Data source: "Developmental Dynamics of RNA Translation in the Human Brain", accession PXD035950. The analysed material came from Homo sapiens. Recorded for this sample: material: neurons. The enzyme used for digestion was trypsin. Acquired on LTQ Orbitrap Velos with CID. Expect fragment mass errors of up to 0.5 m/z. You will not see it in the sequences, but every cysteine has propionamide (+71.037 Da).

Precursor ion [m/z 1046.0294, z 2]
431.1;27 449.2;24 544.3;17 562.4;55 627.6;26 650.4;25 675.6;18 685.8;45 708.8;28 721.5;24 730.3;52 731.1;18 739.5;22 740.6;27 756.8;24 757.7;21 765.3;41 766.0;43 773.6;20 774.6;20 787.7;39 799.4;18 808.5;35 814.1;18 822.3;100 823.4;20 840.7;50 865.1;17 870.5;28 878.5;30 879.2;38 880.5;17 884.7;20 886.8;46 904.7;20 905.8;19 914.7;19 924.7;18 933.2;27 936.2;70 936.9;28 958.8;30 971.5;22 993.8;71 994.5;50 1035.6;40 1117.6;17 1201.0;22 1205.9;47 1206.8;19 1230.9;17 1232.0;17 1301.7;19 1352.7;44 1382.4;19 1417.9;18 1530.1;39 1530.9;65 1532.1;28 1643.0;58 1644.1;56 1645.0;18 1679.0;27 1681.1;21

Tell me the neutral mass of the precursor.
2090.044 Da, obtained as 2 × (m/z − 1.00728).

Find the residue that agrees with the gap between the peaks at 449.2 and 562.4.
The peaks are 113.2 apart, matching leucine or isoleucine (L/I) with residue mass 113.1.

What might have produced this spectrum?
{"LLADPTGAFGKETDLLLDDS": "99%"}

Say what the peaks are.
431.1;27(unassigned) 449.2;24(y(4)+) 544.3;17(unassigned) 562.4;55(y(5)+) 627.6;26(unassigned) 650.4;25(b(7)-H2O+) 675.6;18(y(6)+) 685.8;45(unassigned) 708.8;28(unassigned) 721.5;24(b(8)-H2O+) 730.3;52(unassigned) 731.1;18(unassigned) 739.5;22(b(8)+) 740.6;27(unassigned) 756.8;24(unassigned) 757.7;21(unassigned) 765.3;41(unassigned) 766.0;43(unassigned) 773.6;20(unassigned) 774.6;20(unassigned) 787.7;39(unassigned) 799.4;18(unassigned) 808.5;35(unassigned) 814.1;18(unassigned) 822.3;100(b(16)++) 823.4;20(unassigned) 840.7;50(unassigned) 865.1;17(unassigned) 870.5;28(unassigned) 878.5;30(unassigned) 879.2;38(unassigned) 880.5;17(unassigned) 884.7;20(unassigned) 886.8;46(b(9)+) 904.7;20(unassigned) 905.8;19(unassigned) 914.7;19(unassigned) 924.7;18(unassigned) 933.2;27(y(18)++) 936.2;70(b(18)++) 936.9;28(unassigned) 958.8;30(unassigned) 971.5;22(unassigned) 993.8;71(b(19)++) 994.5;50(unassigned) 1035.6;40(unassigned) 1117.6;17(unassigned) 1201.0;22(b(12)+) 1205.9;47(y(11)+) 1206.8;19(y(11)+ M+1) 1230.9;17(unassigned) 1232.0;17(unassigned) 1301.7;19(b(13)+) 1352.7;44(y(12)+) 1382.4;19(unassigned) 1417.9;18(unassigned) 1530.1;39(b(15)+) 1530.9;65(unassigned) 1532.1;28(unassigned) 1643.0;58(b(16)+) 1644.1;56(b(16)+ M+1) 1645.0;18(unassigned) 1679.0;27(y(16)+) 1681.1;21(unassigned)

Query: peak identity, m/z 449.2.
The annotation at m/z 449.2 is y(4)+, which stands for the last 4 residues (LDDS), charge 1+.

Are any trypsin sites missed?
1: after K11.

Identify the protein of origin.
Peroxiredoxin-5, mitochondrial (PRDX5, P30044), residues 149 to 168.